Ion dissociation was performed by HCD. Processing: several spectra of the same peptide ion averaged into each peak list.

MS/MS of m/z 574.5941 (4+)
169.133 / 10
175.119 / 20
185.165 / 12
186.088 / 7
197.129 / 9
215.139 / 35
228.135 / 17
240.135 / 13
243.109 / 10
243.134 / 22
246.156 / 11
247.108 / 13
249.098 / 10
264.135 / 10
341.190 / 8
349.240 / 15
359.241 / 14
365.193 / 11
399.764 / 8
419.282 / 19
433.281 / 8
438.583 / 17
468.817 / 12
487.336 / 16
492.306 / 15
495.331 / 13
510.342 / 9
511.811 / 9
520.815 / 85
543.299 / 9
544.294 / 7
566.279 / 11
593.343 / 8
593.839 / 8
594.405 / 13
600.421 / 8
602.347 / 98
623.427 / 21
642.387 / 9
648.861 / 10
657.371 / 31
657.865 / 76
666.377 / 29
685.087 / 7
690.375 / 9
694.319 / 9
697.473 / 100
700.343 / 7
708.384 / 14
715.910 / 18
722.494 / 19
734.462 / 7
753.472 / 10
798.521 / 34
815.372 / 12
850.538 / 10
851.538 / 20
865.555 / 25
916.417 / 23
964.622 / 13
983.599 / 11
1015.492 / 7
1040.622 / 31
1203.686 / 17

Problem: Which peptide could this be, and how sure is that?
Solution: IEKPKGVIVQYGGQTPLKLAR - 0.99

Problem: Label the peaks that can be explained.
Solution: 175.12: y1 | 246.16: y2 | 359.24: y3 | 487.34: y4 | 600.42: y5 | 697.47: y6 | 349.24: y6^2 | 798.52: y7 | 399.76: y7^2 | 983.60: y9 | 492.31: y9^2 | 1040.62: y10 | 520.82: y10^2 | 1203.69: y11 | 602.35: y11^2 | 666.38: y12^2 | 715.91: y13^2 | 642.39: y18^3 | 685.09: y19^3 | 243.13: b2 | 865.56: b8 | 433.28: b8^2 | 964.62: b9 | 511.81: y10-H2O^2 | 593.34: y11-H2O^2 | 593.84: y11-NH3^2 | 657.37: y12-H2O^2 | 657.87: y12-NH3^2 | 734.46: b7-H2O | 215.14: a2 | 186.09: int. GQ | 228.14: int. VQ | 243.11: int. GGQ | 495.33: int. PKGVI | 594.41: int. PKGVIV

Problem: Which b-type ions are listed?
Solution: b2, b8 and b9.

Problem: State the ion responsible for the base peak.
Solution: Ion: y6. m/z: 697.473. Corresponds to the last 6 residues (PLKLAR), charge 1+.

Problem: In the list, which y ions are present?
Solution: y1, y2, y3, y4, y5, y6, y7, y9, y10, y11, y12, y13, y18 and y19.

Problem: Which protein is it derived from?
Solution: Carbamoyl phosphate synthase large chain (carB, P00968), residues 632 to 652.